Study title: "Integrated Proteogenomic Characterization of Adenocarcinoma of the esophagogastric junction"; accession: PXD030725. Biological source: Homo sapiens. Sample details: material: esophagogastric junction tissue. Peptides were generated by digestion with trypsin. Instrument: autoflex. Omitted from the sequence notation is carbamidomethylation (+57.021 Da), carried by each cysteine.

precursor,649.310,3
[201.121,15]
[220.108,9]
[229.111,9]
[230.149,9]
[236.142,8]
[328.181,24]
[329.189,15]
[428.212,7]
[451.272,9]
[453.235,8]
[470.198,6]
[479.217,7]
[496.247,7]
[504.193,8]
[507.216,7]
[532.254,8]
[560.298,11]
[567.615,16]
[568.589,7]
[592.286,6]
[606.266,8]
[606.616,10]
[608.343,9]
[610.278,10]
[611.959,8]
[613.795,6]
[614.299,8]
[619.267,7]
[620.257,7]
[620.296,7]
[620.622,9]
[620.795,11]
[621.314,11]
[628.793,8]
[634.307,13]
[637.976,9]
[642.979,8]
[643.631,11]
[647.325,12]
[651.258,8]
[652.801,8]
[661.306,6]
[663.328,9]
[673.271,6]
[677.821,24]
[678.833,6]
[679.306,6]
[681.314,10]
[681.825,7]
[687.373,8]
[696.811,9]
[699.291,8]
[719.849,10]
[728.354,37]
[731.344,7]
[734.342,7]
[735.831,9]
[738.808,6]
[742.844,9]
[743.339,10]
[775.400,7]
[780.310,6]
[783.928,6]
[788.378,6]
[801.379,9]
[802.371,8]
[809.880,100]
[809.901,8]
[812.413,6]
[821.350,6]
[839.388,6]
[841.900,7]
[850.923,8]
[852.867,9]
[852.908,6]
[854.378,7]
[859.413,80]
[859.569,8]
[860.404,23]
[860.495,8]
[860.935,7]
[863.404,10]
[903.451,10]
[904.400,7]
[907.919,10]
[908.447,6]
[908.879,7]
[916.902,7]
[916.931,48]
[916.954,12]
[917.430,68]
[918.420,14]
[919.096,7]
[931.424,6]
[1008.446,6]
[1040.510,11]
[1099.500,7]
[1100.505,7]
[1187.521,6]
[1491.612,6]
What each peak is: y5 at 560.298; y6 +S at 647.325; y7 +Q at 775.400; y8 +Q at 903.451; y9 +H at 1040.510; y10 2+ +W at 613.795; y11 2+ +Q at 677.821; y12 2+ +T at 728.354; y13 2+ +Y at 809.880; y14 2+ +V at 859.413; y15 2+ +D at 916.931; b3 +LDV at 328.181; b5 +YT at 592.286; b13 2+ at 801.379; y12-NH3 2+ at 719.849; y15-H2O 2+ at 907.919; a2 at 201.121; prec-NH3 3+ at 643.631; y10 2+ isotope at 614.299; y15 2+ isotope at 917.430
Rank 1: LDVYTQWHQQSQSTKP 0.99
Mods: none
Chemical formula: C86H128N24O28
Share of listed intensity explained: 44%
Bonds covered: 12 of 15
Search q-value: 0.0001
Measured neutral mass: 1944.908 Da
Order not fixed by the main ion series: Q12-S13, T14-P16